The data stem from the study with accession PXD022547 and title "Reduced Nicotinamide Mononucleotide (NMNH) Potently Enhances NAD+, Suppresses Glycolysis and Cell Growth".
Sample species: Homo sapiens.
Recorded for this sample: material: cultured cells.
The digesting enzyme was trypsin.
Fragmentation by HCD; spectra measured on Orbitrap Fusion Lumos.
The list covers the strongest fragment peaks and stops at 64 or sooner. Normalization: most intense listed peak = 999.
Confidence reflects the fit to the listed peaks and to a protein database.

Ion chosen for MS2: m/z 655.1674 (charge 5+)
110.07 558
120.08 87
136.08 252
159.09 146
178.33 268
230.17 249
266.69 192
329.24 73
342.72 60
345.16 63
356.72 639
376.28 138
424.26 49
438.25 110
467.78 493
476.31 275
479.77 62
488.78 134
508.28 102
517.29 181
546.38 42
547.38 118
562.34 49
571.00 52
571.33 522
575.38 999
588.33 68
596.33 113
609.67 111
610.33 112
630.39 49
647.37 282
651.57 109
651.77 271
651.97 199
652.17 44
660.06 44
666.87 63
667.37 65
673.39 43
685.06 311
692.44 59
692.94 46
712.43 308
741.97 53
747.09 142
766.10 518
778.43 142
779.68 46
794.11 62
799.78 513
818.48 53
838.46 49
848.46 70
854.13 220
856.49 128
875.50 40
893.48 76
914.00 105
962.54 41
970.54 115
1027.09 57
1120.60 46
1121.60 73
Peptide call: (tmt)-VFVHYTGWLLDGTK(tmt)FDSSLDRK(tmt) 99%
Mods: a TMT 6/10/11-plex tag on the N-terminus, a TMT 6/10/11-plex tag on K14 and a TMT 6/10/11-plex tag on K22
Chemical formula: C144[13C]12H238N33[15N]3O40
Monoisotopic mass: 3270.8010 Da
Explained intensity: 85%
Cleavages seen: 15 of 21
Order not shown by the fragments: G12-D16, S18-D20
Marked peaks:
ion	m/z
y1	376.28
y2++	266.69
y5++	424.26
y6++	467.78
y11++	856.49
y11+++	571.33
y12++	914.00
y12+++	609.67
y13++	970.54
y13+++	647.37
y14++	1027.09
y14+++	685.06
y15+++	747.09
y16+++	766.10
y17+++	799.78
y18+++	854.13
b1	329.24
b2	476.31
b3	575.38
b4	712.43
b4++	356.72
b5	875.50
b5++	438.25
b6++	488.78
b7++	517.29
b8++	610.33
b9++	666.87
b6-H2O++	479.77
b7-H2O++	508.28
a3	547.38
prec-H2O^5	651.57
prec-NH3^5	651.77
internal-TGW	345.16
imm H	110.07
imm F	120.08
imm Y	136.08
imm W	159.09
intact tag	230.17
prec-NH3^5 iso1	651.97
prec-NH3^5 iso2	652.17
b9++ iso1	667.37